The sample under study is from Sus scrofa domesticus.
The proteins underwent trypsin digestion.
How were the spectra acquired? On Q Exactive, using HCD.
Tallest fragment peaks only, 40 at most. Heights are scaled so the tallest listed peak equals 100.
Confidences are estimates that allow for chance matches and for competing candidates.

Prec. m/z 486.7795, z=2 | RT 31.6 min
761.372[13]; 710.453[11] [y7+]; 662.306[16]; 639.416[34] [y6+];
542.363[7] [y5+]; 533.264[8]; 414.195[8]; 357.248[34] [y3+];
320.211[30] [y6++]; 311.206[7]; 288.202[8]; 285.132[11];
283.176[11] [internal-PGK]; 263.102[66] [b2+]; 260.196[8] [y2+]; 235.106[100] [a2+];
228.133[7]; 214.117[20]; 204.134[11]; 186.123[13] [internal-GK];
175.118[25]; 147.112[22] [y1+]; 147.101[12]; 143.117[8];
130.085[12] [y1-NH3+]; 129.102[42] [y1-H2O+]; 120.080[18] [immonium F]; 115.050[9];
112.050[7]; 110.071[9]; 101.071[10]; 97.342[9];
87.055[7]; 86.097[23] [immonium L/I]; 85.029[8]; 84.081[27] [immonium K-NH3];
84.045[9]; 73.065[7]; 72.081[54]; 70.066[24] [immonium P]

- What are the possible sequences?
  DFAPGKPLK
Confidence in the match: 0.99

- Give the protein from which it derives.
  Aconitate hydratase, mitochondrial (ACO2, P16276), residues 731 to 739; number of other genes with the same peptide: 5.